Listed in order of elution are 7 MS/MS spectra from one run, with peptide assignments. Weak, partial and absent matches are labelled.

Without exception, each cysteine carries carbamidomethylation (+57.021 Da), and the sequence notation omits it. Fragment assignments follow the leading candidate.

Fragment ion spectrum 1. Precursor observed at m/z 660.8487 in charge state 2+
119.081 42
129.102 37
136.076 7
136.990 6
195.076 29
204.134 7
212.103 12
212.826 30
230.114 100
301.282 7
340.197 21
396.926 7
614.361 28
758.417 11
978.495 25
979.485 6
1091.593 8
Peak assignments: y2 (204.134); y6 (614.361); y8 (758.417); y10 (978.495); y11 (1091.593); b2 (230.114); y1-H2O (129.102); b2-H2O (212.103); internal-PNK (340.197); immonium Y (136.076)
What it could be:
  TQIGYGSPNKAGK, 0.90
Modifications: none | Explained intensity: 67% | Neutral mass: 1319.683 Da | Order not shown by the fragments: T1-Q2, G4-Y5, G6-S7, P8-A11, G12-K13

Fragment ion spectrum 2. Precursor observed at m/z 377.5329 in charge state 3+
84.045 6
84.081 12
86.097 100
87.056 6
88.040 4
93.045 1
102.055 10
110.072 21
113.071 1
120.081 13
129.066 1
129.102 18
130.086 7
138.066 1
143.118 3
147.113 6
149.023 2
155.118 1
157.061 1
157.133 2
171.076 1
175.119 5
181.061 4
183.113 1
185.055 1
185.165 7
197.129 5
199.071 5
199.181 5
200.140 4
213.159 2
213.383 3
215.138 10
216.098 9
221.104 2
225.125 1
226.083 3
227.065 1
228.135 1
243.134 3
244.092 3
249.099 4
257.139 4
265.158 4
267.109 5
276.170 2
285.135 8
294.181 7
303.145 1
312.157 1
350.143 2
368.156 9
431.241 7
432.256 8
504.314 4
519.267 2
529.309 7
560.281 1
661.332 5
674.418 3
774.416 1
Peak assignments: y1 (147.113); y2 (294.181); y3 (431.241); y5 (661.332); y6 (774.416); b2 (244.092); y1-H2O (129.102); y1-NH3 (130.086); y2-H2O (276.170); b2-H2O (226.083); b2-NH3 (227.065); a1 (88.040); a2 (216.098); internal-LE-CO (215.138); internal-LE-H2O (225.125); internal-LE (243.134); internal-HF-CO (257.139); internal-HF (285.135); internal-ETH-H2O (350.143); internal-ETH (368.156); immonium E-H2O (84.045); immonium K-NH3 (84.081); immonium L/I (86.097); immonium E (102.055); immonium H (110.072); immonium F (120.081)
What it could be:
  DQLLETHFK, 0.45
  INELTEHFK, 0.45
More than one sequence is compatible with the scan.
Neutral mass: 1129.577 Da

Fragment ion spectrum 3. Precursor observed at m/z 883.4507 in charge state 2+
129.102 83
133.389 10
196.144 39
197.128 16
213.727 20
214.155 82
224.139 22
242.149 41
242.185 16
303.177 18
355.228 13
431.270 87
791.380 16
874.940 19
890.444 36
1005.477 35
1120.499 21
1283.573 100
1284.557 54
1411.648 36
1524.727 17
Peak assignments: y3 (431.270); y6 (791.380); y7 (890.444); y8 (1005.477); y9 (1120.499); y10 (1283.573); y11 (1411.648); y12 (1524.727); b2 (242.149); b3 (355.228); y1-H2O (129.102); b2-H2O (224.139); a2 (214.155); precursor-NH3++ (874.940); internal-LK (242.185)
What it could be:
  QILKYDDVMNDQRK, 0.99
Modifications: none | Explained intensity: 80% | Neutral mass: 1764.887 Da | Order not shown by the fragments: Q1-I2, M9-D11, Q12-K14

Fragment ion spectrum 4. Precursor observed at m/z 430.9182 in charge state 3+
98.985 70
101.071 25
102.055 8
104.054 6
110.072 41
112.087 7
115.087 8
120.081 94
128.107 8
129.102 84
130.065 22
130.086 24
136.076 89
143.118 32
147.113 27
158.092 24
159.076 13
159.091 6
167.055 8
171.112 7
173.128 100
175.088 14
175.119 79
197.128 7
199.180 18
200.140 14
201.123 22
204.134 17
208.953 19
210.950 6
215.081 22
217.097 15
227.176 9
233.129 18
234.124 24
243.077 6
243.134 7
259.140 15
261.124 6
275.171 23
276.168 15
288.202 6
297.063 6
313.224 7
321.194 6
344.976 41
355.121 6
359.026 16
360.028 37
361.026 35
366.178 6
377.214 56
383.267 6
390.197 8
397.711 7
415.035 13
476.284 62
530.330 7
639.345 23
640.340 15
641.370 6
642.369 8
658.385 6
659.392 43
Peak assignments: y1 (175.119); y2 (276.168); y3 (377.214); y4 (476.284); y5 (639.345); b2 (200.140); b3 (313.224); y1-NH3 (158.092); y2-NH3 (259.140); immonium E (102.055); immonium R-NH3 (112.087); immonium Y (136.076)
What it could be:
  AKLLEPYVTTR, 0.99
Modifications: none | Explained intensity: 27% | Neutral mass: 1289.733 Da | Order not shown by the fragments: A1-K2, L4-P6

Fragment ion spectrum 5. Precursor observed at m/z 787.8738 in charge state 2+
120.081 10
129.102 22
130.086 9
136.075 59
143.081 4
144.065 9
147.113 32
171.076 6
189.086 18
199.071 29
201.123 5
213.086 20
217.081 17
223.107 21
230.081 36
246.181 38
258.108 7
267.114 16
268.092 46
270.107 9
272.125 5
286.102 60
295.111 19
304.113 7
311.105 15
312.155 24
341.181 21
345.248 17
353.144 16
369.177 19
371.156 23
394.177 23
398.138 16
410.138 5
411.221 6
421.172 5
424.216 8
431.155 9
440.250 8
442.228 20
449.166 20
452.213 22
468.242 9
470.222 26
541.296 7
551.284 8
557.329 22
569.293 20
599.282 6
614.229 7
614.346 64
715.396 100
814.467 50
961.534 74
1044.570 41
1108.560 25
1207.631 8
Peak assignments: y1 (147.113); y2 (246.181); y3 (345.248); y5 (557.329); y6 (614.346); y7 (715.396); y8 (814.467); y9 (961.534); y10 (1108.560); b2 (217.081); b3 (304.113); y1-H2O (129.102); y1-NH3 (130.086); y10-CH4SO (1044.570); y11-CH4SO (1207.631); b2-H2O (199.071); b3-H2O (286.102); b4-H2O (449.166); a2 (189.086); internal-VT (201.123); internal-PD (213.086); internal-M(ox)F-CO (267.114); internal-GPD (270.107); internal-M(ox)F (295.111); internal-YM(ox) (311.105); internal-PDV (312.155); internal-GPDV (369.177); internal-TGPD (371.156); internal-M(ox)FV (394.177); internal-SYM(ox) (398.138); internal-PDVV (411.221); immonium F (120.081); immonium Y (136.075)
What it could be:
  DTSYM(ox)FVTGPDVVK, 0.99
Modifications: oxidation on M5 | Explained intensity: 74% | Neutral mass: 1573.733 Da | Order not shown by the fragments: D1-T2, P10-D11

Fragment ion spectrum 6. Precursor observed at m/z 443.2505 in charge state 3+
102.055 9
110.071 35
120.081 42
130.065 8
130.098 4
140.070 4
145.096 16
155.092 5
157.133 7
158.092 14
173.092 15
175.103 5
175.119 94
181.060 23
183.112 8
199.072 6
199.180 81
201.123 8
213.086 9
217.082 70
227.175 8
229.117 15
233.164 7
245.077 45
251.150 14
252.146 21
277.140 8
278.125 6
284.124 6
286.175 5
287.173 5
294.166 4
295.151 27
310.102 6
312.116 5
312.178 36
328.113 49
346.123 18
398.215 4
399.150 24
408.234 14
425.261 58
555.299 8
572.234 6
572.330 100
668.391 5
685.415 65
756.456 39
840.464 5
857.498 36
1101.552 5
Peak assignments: y1 (175.119); y2 (312.178); y3 (425.261); y4 (572.330); y5 (685.415); y6 (756.456); y7 (857.498); b2 (227.175); y1-NH3 (158.092); y2-H2O (294.166); y2-NH3 (295.151); y3-NH3 (408.234); y4-NH3 (555.299); y5-NH3 (668.391); y7-NH3 (840.464); a2 (199.180); internal-TA-CO (145.096); internal-TA (173.092); internal-LD-CO (201.123); internal-DE-CO (217.082); internal-LD (229.117); internal-DE (245.077); internal-LH (251.150); internal-TAL (286.175); internal-DET-H2O (328.113); internal-DET (346.123); immonium E (102.055); immonium H (110.071); immonium F (120.081)
What it could be:
  LLDETALFLHR, 0.99
Modifications: none | Explained intensity: 84% | Neutral mass: 1326.730 Da | Order not shown by the fragments: D3-E4

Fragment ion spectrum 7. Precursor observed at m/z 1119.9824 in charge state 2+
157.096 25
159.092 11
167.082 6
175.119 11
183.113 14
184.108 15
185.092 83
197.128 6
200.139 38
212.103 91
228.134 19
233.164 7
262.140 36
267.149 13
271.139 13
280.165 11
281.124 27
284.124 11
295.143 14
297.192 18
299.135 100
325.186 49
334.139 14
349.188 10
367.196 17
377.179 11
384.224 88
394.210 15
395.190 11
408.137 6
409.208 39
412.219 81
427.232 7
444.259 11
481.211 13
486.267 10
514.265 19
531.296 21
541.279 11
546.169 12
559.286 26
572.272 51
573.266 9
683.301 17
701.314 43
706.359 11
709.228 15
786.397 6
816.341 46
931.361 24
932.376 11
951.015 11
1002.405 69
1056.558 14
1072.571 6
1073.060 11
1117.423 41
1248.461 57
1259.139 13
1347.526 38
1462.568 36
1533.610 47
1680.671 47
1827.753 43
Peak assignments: y2 (262.140); y3 (409.208); y4 (572.272); y5 (701.314); y6 (816.341); y7 (931.361); y8 (1002.405); y9 (1117.423); y10 (1248.461); y12 (1462.568); y13 (1533.610); y14 (1680.671); y15 (1827.753); b2 (185.092); b3 (299.135); b4 (412.219); b5 (559.286); b6 (706.359); y5-H2O (683.301); b2-H2O (167.082); b3-H2O (281.124); b4-H2O (394.210); b4-NH3 (395.190); b5-H2O (541.279); a2 (157.096); a3 (271.139); a4 (384.224); a5 (531.296); internal-PN-CO (184.108); internal-NI-CO (200.139); internal-PN (212.103); internal-NI (228.134); internal-FF-CO (267.149); internal-FF (295.143); internal-PNI (325.186); internal-FAD (334.139); internal-DEY (408.137); internal-FFAD (481.211)
What it could be:
  SPNIFFADVMDADDEYFDK, 0.99
Modifications: none | Explained intensity: 81% | Neutral mass: 2237.950 Da | Order not shown by the fragments: S1-P2, D8-V9, D18-K19

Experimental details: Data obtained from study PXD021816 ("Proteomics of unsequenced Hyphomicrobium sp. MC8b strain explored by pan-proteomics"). The sample under study is from Hyphomicrobium sp. MC8b. Recorded for this sample: strain: MC8b; material: cells; medium: mineral minimal medium; time: exponential phase; genome: PRJEB40967. The digestion used trypsin. For these measurements the instrument was Q Exactive HF.